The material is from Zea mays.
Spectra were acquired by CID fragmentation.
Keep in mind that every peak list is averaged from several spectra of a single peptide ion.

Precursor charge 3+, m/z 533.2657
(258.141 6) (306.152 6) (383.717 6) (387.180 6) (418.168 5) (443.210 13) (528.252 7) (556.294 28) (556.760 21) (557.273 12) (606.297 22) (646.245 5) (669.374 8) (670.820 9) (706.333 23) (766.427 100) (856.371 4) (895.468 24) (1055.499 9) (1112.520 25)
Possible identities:
  SVAEVGC[+57.0215]EPILHMR, probability 99%
Mods: carbamidomethylation on C7
Elemental formula: C67H112N20O21S2
Calculated mass: 1596.7752 Da
Explained intensity: 92%
Bonds covered: 11 of 13
Peak annotations: 306.15 -> y2 | 443.21 -> y3 | 556.29 -> y4 | 669.37 -> y5 | 766.43 -> y6 | 383.72 -> y6 2+ | 895.47 -> y7 | 1055.50 -> y8 | 528.25 -> y8 2+ | 1112.52 -> y9 | 556.76 -> y9 2+ | 606.30 -> y10 2+ | 670.82 -> y11 2+ | 706.33 -> y12 2+ | 258.14 -> b3 | 387.18 -> b4